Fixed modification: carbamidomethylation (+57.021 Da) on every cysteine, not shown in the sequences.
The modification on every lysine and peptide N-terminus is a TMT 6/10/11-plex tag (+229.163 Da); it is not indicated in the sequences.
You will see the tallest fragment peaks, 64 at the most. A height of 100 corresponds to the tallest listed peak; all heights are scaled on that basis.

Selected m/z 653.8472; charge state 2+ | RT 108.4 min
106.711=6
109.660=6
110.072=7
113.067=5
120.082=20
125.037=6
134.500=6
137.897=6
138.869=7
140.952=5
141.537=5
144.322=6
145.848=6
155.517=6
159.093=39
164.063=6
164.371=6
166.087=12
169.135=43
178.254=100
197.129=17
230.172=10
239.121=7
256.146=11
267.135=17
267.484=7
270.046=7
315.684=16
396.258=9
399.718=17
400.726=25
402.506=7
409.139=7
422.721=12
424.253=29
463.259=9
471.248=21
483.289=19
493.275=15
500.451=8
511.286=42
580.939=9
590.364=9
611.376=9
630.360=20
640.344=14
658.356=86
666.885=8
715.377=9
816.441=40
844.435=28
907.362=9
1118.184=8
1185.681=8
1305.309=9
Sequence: GHSFWPVTF
Probability correct: 99%
Could also be: none
Mods: only the fixed ones
Formula: C62[13C]4H88N13[15N]O14
Precursor error: +6.8 ppm
Explained intensity: 58%
Source protein: NADH-quinone oxidoreductase subunit B (nuoB, B8FRK6)
Residues: 34-42
Species: Desulfitobacterium hafniense
Observed mass: 1305.680 Da
Cleavage: one end was not made by the enzyme
Marked peaks:
- y1, 166.087
- y2, 267.135
- y4, 463.259
- b2, 424.253
- b3, 511.286
- b4, 658.356
- b5, 844.435
- b5++, 422.721
- b6++, 471.248
- b3-H2O, 493.275
- b4-H2O, 640.344
- a2, 396.258
- a3, 483.289
- a4, 630.360
- a5, 816.441
- internal PV-CO, 169.135
- internal PV, 197.129
- H immonium, 110.072
- F immonium, 120.082
- W immonium, 159.093
- intact tag, 230.172

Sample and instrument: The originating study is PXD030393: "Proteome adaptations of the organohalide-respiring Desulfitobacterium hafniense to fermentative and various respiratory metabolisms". Species: Desulfitobacterium hafniense DCB-2. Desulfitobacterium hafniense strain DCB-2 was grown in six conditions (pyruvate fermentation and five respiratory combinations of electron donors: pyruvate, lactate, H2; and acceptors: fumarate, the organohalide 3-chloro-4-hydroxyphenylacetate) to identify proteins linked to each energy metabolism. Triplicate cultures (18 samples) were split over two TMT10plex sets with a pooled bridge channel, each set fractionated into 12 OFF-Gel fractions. Experimental condition: strain: DCB-2; material: cells; extract: OFF-Gel peptide fraction; fraction: 09. Digestion protease: trypsin. Instrument: Orbitrap Fusion Lumos (fragmentation by HCD).